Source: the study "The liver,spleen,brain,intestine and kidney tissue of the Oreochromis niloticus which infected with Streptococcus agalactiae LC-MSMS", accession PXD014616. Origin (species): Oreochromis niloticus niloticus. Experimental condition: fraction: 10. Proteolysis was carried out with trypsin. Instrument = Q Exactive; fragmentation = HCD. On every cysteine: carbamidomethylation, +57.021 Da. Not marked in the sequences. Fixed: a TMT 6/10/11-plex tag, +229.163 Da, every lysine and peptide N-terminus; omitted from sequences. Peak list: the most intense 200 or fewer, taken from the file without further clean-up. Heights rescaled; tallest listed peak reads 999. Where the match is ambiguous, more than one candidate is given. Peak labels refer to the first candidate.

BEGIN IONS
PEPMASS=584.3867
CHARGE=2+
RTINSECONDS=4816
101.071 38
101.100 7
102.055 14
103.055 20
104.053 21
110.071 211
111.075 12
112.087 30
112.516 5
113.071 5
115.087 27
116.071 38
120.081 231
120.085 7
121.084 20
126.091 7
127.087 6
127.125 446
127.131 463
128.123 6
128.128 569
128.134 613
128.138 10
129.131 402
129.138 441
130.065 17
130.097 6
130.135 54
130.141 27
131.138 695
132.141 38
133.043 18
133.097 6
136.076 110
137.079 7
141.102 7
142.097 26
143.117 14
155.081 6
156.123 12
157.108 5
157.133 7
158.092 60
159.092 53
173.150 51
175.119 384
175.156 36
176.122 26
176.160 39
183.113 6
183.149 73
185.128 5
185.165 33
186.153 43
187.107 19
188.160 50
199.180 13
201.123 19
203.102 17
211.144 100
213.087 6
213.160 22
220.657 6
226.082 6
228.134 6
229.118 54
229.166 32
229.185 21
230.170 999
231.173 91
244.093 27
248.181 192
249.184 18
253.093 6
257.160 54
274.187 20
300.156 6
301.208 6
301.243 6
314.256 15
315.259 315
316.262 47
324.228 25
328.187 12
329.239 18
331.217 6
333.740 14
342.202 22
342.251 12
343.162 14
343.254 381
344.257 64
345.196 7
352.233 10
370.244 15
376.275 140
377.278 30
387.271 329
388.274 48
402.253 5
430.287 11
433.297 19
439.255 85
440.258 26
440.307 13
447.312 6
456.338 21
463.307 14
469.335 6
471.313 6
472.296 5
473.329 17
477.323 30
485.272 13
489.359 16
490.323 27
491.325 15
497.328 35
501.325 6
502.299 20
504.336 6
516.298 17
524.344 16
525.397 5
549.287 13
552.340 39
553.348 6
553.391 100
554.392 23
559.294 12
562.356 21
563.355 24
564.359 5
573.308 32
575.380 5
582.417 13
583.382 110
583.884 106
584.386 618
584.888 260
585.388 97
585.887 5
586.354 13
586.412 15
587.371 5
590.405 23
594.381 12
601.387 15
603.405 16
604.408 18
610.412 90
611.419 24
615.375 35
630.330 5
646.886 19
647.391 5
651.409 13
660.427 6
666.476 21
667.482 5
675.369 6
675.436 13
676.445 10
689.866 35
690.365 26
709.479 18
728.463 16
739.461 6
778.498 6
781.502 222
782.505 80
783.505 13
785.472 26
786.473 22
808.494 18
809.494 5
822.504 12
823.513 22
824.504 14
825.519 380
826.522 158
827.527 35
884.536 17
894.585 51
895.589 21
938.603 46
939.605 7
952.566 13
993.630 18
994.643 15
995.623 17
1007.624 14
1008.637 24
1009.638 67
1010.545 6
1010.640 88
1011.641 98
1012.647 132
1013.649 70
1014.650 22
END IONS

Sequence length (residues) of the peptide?
8 residues in total.

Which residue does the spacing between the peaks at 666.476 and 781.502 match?
The gap equals 115.026 and corresponds to aspartate (D), which has a residue mass of 115.027.

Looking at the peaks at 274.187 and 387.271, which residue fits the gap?
A residue mass of 113.084, that of leucine or isoleucine (L/I), matches the observed gap of 113.084.

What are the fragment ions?
175.119: y1 +R
274.187: y2 +V
387.271: y3 +L
502.299: y4 +D
728.463: y6 +LI
825.519: y7 +P
343.254: b1 +L
440.307: b2 +P
553.391: b3 +L
666.476: b4 +I
781.502: b5 +D
894.585: b6 +L
157.108: y1-H2O
158.092: y1-NH3
257.160: y2-NH3
370.244: y3-NH3
485.272: y4-NH3
808.494: y7-NH3
315.259: a1
525.397: a3
575.380: prec-H2O++
584.386: prec++
324.228: internal PLI
328.187: internal DLV
342.202: internal LID
439.255: internal PLID
552.340: internal PLIDL
651.409: internal PLIDLV
112.087: Imm-R-NH3
230.170: tag ion
127.125: reporter ion
127.131: reporter ion
128.123: reporter ion
128.128: reporter ion
128.134: reporter ion
128.138: reporter ion
129.131: reporter ion
129.138: reporter ion
130.135: reporter ion
130.141: reporter ion
131.138: reporter ion
132.141: reporter ion M+1
176.122: y1 M+1
231.173: tag ion M+1
316.262: a1 M+1
344.257: b1 M+1
388.274: y3 M+1
440.258: internal PLID M+1
553.348: internal PLIDL M+1
554.392: b3 M+1
584.888: prec++ M+1
585.388: prec++ M+2
585.887: prec++ M+3
667.482: b4 M+1
782.505: b5 M+1
783.505: b5 M+2
809.494: y7-NH3 M+1
826.522: y7 M+1
827.527: y7 M+2
895.589: b6 M+1

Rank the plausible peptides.
LPLIDLVR [99%]

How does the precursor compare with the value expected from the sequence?
Theoretical m/z = 584.3868, thus error = -0.1 ppm.

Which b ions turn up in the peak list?
b1, b2, b3, b4, b5 and b6.

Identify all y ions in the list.
y1, y2, y3, y4, y6 and y7.